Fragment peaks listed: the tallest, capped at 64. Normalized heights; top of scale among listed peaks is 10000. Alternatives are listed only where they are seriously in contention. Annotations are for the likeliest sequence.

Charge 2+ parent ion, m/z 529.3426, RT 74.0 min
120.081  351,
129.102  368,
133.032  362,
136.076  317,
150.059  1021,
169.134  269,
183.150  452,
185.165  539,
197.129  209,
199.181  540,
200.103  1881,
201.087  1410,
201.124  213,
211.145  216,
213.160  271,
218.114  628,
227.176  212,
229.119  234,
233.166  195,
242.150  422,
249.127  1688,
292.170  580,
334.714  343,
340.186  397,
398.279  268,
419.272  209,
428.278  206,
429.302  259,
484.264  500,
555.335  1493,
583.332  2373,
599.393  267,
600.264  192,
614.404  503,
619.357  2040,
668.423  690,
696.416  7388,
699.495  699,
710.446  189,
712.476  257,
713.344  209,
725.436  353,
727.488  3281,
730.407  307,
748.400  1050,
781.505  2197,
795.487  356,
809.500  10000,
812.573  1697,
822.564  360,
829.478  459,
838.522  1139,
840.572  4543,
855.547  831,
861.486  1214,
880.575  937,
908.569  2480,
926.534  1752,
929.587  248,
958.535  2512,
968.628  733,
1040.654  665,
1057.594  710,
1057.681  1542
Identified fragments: 218.114 (y2); 929.587 (y8); 614.404 (b5); 727.488 (b6); 840.572 (b7); 968.628 (b8); 200.103 (y2-H2O); 201.087 (y2-NH3); 822.564 (b7-H2O); 699.495 (a6); 812.573 (a7); 1057.681 (p); 120.081 (Imm-F)
Proposed peptide: KPKLFIIQA
Estimated probability: 0.50
Alternative assignments: KPKIFIIQA 0.50
Precursor neutral mass: 1056.671 Da

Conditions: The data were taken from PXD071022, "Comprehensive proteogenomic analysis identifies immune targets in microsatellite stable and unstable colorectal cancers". Source species: Homo sapiens. Sample conditions: material: primary tumor tissue (large intestine); clinical group: mucinous adenocarcinoma; extract: HLA class I peptides (W6/32 immunoprecipitation). Undigested sample; no protease applied. MS instrument: Orbitrap Ascend.